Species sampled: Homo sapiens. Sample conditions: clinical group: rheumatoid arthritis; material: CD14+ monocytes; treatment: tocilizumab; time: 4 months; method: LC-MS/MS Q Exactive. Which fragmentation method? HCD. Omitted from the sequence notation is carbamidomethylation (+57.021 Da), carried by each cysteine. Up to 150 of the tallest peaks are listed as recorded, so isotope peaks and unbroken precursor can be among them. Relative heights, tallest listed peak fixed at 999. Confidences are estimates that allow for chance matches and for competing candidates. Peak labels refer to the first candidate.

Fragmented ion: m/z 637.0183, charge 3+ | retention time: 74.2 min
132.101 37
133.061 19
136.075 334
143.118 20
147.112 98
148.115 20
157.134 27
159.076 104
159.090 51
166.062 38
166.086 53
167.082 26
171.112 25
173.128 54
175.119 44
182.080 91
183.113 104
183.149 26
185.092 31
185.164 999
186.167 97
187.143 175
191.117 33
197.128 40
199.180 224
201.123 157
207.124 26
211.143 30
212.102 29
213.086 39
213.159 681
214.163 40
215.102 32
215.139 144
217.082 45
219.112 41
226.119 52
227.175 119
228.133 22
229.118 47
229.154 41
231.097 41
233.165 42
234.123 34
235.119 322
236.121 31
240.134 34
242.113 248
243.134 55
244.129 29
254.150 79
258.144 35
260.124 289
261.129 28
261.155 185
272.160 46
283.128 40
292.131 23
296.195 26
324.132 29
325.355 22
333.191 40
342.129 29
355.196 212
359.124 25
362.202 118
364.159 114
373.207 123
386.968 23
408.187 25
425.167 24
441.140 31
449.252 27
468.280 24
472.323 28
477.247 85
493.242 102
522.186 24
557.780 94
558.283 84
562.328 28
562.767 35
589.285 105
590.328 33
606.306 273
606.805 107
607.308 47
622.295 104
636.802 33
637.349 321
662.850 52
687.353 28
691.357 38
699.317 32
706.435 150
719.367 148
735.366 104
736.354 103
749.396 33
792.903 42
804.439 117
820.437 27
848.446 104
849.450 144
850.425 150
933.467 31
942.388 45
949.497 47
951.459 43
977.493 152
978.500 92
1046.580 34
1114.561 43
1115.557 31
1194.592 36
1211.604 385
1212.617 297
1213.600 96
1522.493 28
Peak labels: 147.11: y1 +K, 261.16: y2 +N, 362.20: y3 +T, 493.24: y4 +M, 735.37: y6 +LE, 848.45: y7 +I, 977.49: y8 +E, 1114.56: y9 +H, 557.78: y9(2+), 1211.60: y10 +P, 606.31: y10(2+), 662.85: y11(2+) +L, 213.16: b2 +VL, 244.13: y2-NH3, 185.16: a2, 242.11: SAT-H2O internal, 254.15: ISA-H2O internal, 260.12: SAT internal, 272.16: ISA internal, 364.16: PHE internal, 373.21: ISAT internal, 449.25: TLPH internal, 477.25: LPHE internal, 590.33: PHEIL internal, 719.37: PHEILE internal, 148.12: y1+i, 186.17: a2+i, 214.16: b2+i, 261.13: SAT internal+i, 558.28: y9(2+)+i, 606.81: y10(2+)+i, 607.31: y10(2+)+2i, 978.50: y8+i, 1115.56: y9+i, 1212.62: y10+i
Top hit: VLISATLPHEILEMTNK (prob. 0.99)
Modified residues: none
Chemical formula: C85H145N21O26S
Precursor mass error: -3.1 ppm
Matched intensity: 50%
Bond coverage: 11 of 16
Protein match: Eukaryotic initiation factor 4A-III (EIF4A3, P38919)
Taxon: Homo sapiens
Residues the ladder does not order: V1-L2, I3-T6, L12-E13